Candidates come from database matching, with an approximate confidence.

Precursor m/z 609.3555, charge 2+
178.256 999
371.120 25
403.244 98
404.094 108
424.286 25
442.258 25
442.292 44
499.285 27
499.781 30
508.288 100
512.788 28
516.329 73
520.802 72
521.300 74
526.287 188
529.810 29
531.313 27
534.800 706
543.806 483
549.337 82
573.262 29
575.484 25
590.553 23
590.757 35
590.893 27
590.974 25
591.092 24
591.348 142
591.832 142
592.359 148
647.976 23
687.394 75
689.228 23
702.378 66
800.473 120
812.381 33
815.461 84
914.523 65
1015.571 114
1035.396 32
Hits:
1) RVFIGNLNTAL, more likely than not, 65%
2) RVFIGNLNTAI, less likely, 30%
Mass alone cannot separate the I and L versions.
Precursor neutral mass: 1216.696 Da
Peak annotations for the first candidate: y5 531.313, y7 702.378, y8 815.461, b3 403.244, b4 516.329, b6 687.394, b7 800.473, b8 914.523, b9 1015.571, b9^2 508.288, b10^2 543.806, b9-18^2 499.285, b10-18^2 534.800

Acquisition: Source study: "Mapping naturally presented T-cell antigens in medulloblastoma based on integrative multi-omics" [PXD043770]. The sample was taken from Homo sapiens. Conditions of this sample: material: brain tumor tissue; clinical group: medulloblastoma; extract: HLA class I immunoprecipitation (W6/32). Enzyme: none (no digestion step). Fragmentation by CID; spectra measured on Orbitrap Fusion Lumos.